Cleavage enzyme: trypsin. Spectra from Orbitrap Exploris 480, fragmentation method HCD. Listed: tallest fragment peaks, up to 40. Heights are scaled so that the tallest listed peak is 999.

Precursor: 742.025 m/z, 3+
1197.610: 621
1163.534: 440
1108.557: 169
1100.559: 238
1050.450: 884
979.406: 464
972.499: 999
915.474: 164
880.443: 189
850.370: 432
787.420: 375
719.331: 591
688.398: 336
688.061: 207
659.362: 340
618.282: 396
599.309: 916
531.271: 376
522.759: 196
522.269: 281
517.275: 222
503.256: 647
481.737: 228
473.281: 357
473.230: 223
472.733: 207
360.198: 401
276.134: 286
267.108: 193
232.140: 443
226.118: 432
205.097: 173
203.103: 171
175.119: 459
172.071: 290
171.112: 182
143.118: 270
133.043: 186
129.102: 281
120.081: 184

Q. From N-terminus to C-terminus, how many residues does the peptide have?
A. A total of 20 residues.

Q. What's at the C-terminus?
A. R, arginine.

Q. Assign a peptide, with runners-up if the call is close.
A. {"EHDKPVQQVIAEMTN[Deamidated]GGVDR": "99%"}

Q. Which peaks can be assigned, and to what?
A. 1050.450 (y_10) | 503.256 (y_5) | 719.331 (y_7) | 979.406 (y_9) | 175.119 (y_1) | 1163.534 (y_11) | 850.370 (y_8) | 618.282 (y_6) | 531.271 (b_9++) | 522.269 (b_9-H2O++) | 481.737 (b_8++) | 473.230 (b_8-H2O++ iso1) | 472.733 (b_8-H2O++) | 522.759 (b_9-NH3++) | 267.108 (b_2)

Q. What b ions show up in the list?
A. b2, b8 and b9.

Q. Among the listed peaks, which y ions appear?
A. y1, y5, y6, y7, y8, y9, y10 and y11.

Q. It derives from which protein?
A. alcohol dehydrogenase (DARMORV10_C06P51280.1, A0A816QTA4, Brassica napus), residues 248 to 267; number of other genes with the same peptide: 3.

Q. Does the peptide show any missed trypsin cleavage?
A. Zero missed sites.